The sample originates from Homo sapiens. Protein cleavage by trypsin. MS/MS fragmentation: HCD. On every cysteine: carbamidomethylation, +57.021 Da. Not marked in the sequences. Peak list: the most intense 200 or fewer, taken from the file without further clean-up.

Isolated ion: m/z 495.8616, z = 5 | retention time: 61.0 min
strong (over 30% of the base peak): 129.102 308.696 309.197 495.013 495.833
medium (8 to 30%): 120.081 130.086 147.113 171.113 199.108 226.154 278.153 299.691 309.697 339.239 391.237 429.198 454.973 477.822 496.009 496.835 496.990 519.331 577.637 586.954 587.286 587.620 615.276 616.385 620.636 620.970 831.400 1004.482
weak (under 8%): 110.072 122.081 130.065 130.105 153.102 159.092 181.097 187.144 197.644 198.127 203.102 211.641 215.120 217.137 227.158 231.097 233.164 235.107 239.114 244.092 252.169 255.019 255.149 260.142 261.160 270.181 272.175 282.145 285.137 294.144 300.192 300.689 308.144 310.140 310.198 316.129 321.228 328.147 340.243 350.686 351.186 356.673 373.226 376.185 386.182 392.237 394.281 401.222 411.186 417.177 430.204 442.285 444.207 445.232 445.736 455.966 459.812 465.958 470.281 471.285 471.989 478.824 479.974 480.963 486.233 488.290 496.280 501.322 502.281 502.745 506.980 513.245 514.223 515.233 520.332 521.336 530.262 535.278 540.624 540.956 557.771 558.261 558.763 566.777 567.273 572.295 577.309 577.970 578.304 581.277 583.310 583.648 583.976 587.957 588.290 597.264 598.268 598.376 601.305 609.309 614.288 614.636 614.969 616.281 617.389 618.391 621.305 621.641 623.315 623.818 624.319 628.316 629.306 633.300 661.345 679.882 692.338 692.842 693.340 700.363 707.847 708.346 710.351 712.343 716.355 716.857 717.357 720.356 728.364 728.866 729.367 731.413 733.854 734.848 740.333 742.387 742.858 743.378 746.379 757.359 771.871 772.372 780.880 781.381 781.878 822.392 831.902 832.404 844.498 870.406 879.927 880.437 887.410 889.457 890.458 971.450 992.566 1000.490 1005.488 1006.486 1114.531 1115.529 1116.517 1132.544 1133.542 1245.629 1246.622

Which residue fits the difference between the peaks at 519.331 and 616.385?
The residue mass of proline (P) is 97.053, which matches the gap of 97.054.

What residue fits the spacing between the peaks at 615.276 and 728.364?
A difference of 113.088 is observed; it matches leucine or isoleucine (L/I), residue mass 113.084.

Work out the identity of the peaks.
- y1, 147.113
- y2, 278.153
- y3, 391.237
- y4, 519.331
- y5, 616.385
- y5^2+, 308.696
- y6, 731.413
- y7, 844.498
- y12^3+, 502.281
- y13^3+, 540.624
- y14^3+, 583.310
- b2, 199.108
- b4, 429.198
- b5, 615.276
- b6, 728.364
- b8, 971.450
- b12^2+, 742.858
- b15^3+, 620.636
- y1-H2O, 129.102
- y1-NH3, 130.086
- y2-H2O, 260.142
- y3-H2O, 373.226
- y4-H2O, 501.322
- b2-H2O, 181.097
- b3-H2O, 282.145
- b4-H2O, 411.186
- b5-H2O, 597.264
- b6-H2O, 710.351
- b12-H2O^2+, 733.854
- a2, 171.113
- a6, 700.363
- int(TE-CO), 203.102
- int(PK), 226.154
- int(TE), 231.097
- int(FL-CO), 233.164
- int(TH), 239.114
- int(QD), 244.092
- int(FL), 261.160
- int(PTE-H2O), 310.140
- int(EW), 316.129
- int(PTE), 328.147
- int(PKL), 339.239
- int(FLD), 376.185
- int(THF), 386.182
- int(TEW), 417.177
- int(PKLM), 470.281
- int(HFLD), 513.245
- int(TEWI), 530.262
- H immonium, 110.072
- F immonium, 120.081
- W immonium, 159.092
- y1-H2O isotope, 130.105
- int(PK) isotope, 227.158
- y5^2+ isotope, 309.197
- y5^2+ 2nd isotope, 309.697
- y5^2+ 3rd isotope, 310.198
- int(PKL) isotope, 340.243
- y3 isotope, 392.237
- b4 isotope, 430.204
- int(PKLM) isotope, 471.285
- y4 isotope, 520.332
- y4 2nd isotope, 521.336
- y13^3+ isotope, 540.956
- y14^3+ isotope, 583.648
- y14^3+ 2nd isotope, 583.976
- b5-H2O isotope, 598.268
- b5 isotope, 616.281
- y5 isotope, 617.389
- y5 2nd isotope, 618.391
- b15^3+ isotope, 620.970
- b15^3+ 2nd isotope, 621.305
- b15^3+ 3rd isotope, 621.641
- b6 isotope, 729.367

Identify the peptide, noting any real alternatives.
  TPTEWIQDFKTHFLDPKLMK - 0.98

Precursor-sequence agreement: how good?
The error is +1.9 ppm relative to the theoretical m/z of 495.8606.